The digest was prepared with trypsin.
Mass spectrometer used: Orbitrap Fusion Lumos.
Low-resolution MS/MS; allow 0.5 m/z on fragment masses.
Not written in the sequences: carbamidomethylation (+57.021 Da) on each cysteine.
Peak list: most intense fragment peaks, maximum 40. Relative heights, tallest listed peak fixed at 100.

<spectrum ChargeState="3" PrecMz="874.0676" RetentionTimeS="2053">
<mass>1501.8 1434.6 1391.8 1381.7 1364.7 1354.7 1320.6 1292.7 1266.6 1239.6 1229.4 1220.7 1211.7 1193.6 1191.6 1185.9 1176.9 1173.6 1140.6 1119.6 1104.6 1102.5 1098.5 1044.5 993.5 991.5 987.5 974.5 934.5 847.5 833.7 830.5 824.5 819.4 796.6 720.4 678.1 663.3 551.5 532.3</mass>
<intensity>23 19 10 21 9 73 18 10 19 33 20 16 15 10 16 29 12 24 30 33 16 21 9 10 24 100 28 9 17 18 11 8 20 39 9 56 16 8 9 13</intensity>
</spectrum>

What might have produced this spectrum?
YSGTAERLDFVDFQGDVGMYGHR 99%

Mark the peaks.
{"y(4)": 532.3, "y(5) +M": 663.3, "y(6) +G": 720.4, "y(7) +V": 819.4, "y(8) +D": 934.5, "y(9) +G": 991.5, "y(10) +Q": 1119.6, "y(11) +F": 1266.6, "y(12) +D": 1381.7, "y(21)²⁺": 1185.9, "y(22)²⁺ +S": 1229.4, "b(9)": 993.5, "b(10) +F": 1140.6, "b(11) +V": 1239.6, "b(12) +D": 1354.7, "b(12)²⁺": 678.1, "b(13) +F": 1501.8, "y(9)-NH3": 974.5, "y(10)-NH3": 1102.5, "y(12)-NH3": 1364.7}

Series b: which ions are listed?
b9, b10, b11, b12 and b13.

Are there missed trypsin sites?
Yes; the enzyme missed 1, after R7.

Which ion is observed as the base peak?
m/z 991.5 is labelled y(9), which refers to the last 9 residues (GDVGMYGHR), charge 1+.

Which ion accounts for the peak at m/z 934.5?
It is y(8) at m/z 934.5: the last 8 residues (DVGMYGHR), charge 1+.